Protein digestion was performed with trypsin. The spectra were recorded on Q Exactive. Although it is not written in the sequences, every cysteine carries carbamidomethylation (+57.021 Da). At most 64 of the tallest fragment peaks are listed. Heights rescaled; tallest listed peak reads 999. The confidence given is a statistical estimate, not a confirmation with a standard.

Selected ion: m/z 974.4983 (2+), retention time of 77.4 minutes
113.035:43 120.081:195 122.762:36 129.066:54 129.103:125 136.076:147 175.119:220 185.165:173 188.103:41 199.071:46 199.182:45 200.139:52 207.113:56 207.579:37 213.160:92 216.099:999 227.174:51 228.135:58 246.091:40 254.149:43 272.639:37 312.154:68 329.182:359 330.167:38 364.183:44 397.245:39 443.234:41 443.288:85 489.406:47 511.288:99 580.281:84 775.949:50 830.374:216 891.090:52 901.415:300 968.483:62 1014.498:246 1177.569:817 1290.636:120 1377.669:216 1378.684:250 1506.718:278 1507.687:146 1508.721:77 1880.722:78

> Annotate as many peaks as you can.
imm. F 120.081
imm. Y 136.076
y1 175.119
a2 188.103
b2-NH3 199.071
internal-LL-CO 199.182
internal-NL-CO 200.139
b2 216.099
internal-LL 227.174
internal-NL 228.135
b3-NH3 312.154
b3 329.182
internal-LES 330.167
internal-SLY 364.183
y5 580.281
y7 830.374
y8 901.415
y9 1014.498
y10 1177.569
y11 1290.636
y12 1377.669
y12 iso1 1378.684
y13 1506.718

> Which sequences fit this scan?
{"TNLLESLYIASYGNSFR": 0.99}

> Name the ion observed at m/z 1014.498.
Assignment for m/z 1014.498: y9, i.e. the last 9 residues (IASYGNSFR), charge 1+.

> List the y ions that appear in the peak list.
y1, y5, y7, y8, y9, y10, y11, y12 and y13.

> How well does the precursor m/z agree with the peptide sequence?
Theory gives m/z 974.4942; the error is then +4.2 ppm.